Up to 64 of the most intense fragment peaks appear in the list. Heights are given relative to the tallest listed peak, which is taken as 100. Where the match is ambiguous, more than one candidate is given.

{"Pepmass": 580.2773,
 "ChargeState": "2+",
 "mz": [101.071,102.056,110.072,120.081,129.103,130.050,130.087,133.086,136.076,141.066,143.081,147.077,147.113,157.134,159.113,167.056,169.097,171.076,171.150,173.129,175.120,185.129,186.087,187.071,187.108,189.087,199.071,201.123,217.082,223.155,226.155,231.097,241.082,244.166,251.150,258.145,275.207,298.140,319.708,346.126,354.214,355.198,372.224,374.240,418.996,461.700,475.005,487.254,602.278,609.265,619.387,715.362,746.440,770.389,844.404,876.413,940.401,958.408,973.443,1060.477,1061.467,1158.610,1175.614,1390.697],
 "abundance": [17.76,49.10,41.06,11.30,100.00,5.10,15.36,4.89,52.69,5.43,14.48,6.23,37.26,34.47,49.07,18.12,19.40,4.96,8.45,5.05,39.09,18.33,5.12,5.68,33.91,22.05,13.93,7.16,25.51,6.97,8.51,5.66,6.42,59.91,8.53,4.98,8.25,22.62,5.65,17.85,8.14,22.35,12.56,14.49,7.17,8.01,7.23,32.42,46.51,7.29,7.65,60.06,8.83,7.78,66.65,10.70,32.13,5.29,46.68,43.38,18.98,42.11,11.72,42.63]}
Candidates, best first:
1) VSEELDDQPK	near certain
Modifications: none | Molecular formula: C48H78N12O21 | Calculated monoisotopic mass: 1158.5404 Da | Precursor error: -0.3 ppm | Matched intensity: 59% | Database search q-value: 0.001
Annotated peaks: 101.071: Imm-Q | 102.056: Imm-E | 129.103: y1-H2O | 130.087: y1-NH3 | 147.113: y1 | 159.113: a2 | 169.097: b2-H2O | 187.108: b2 | 189.087: int(SE-CO) | 199.071: int(SE-H2O) | 217.082: int(SE) | 226.155: y2-H2O | 244.166: y2 | 298.140: b3-H2O | 346.126: int(SEE) | 354.214: y3-H2O | 355.198: y3-NH3 | 372.224: y3 | 487.254: y4 | 602.278: y5 | 715.362: y6 | 844.404: y7 | 973.443: y8 | 1060.477: y9

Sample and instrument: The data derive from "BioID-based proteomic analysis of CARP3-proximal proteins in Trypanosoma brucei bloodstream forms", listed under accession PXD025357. This one is from Trypanosoma brucei. The sample: material: cells; time: bloodstream form. Digestion enzyme: trypsin. What were the spectra measured on? Q Exactive. Charge deconvolution was applied to those fragments whose charge was readable.